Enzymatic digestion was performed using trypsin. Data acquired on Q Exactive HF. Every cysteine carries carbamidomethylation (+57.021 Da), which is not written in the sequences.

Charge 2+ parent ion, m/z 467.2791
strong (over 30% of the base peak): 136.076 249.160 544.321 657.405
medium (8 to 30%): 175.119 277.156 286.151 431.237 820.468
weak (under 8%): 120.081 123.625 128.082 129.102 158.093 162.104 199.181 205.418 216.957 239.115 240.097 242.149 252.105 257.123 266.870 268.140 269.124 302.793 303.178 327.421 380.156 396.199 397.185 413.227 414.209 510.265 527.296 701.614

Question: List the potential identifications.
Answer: LYLLQQR
ID confidence: confident

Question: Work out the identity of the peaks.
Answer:
136.076	imm(Y)
158.093	y(1)-NH3
175.119	y(1)
242.149	LQ internal
249.160	a(2)
257.123	QQ internal
277.156	b(2)
286.151	y(2)-NH3
303.178	y(2)
413.227	y(3)-H2O
414.209	y(3)-NH3
431.237	y(3)
527.296	y(4)-NH3
544.321	y(4)
657.405	y(5)
820.468	y(6)

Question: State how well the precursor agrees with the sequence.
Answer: Calculation gives m/z 467.2795, hence an error of -0.8 ppm.

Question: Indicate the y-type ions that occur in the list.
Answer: y1, y2, y3, y4, y5 and y6.

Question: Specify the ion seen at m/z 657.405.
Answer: m/z 657.405 is y(5): the last 5 residues (LLQQR), charge 1+.